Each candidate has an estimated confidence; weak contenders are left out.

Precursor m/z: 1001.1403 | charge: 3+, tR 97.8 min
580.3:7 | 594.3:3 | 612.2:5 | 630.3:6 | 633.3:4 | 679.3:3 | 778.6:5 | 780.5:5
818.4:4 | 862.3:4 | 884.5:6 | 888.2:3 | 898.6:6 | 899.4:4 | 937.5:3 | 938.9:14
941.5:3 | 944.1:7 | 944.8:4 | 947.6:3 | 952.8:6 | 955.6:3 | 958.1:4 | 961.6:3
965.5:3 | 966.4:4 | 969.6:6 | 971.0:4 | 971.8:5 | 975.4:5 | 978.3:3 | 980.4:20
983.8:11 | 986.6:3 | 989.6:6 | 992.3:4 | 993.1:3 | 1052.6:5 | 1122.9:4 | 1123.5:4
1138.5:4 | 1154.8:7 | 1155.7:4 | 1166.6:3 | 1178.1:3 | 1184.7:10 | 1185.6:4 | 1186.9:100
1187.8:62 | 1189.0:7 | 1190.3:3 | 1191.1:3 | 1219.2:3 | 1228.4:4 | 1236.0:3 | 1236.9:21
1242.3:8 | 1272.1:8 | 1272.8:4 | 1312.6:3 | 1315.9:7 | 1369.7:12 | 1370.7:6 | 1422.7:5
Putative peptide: MGPSSAVPGDSM(+15.99)QLAITGGNEEGFFTTRK
ID confidence: 90%
Mods: oxidation on M12 | Formula: C127H201N35O45S2 | Calculated monoisotopic mass: 3000.3957 Da | Error: +1.1 ppm | Backbone bonds with an ion: 3 of 28 | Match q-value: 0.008 | Precursor neutral mass: 3000.399 Da | Residues the ladder does not order: M1-G2, P3-S5, A6-V7, P8-K29
Peaks accounted for: [(612.2, "b7-H2O+"), (630.3, "b7+"), (938.9, "y27+++"), (1186.9, "y22++"), (1272.1, "y24++")]

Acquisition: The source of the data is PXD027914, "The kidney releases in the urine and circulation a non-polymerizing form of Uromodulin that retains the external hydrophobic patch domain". The sample derives from Homo sapiens. The sample: method: Orbitrap Fusion Lumos, trypsin digest, CID. Protease: trypsin. Spectra were acquired by CID fragmentation. Low-resolution MS/MS; allow 0.5 m/z on fragment masses.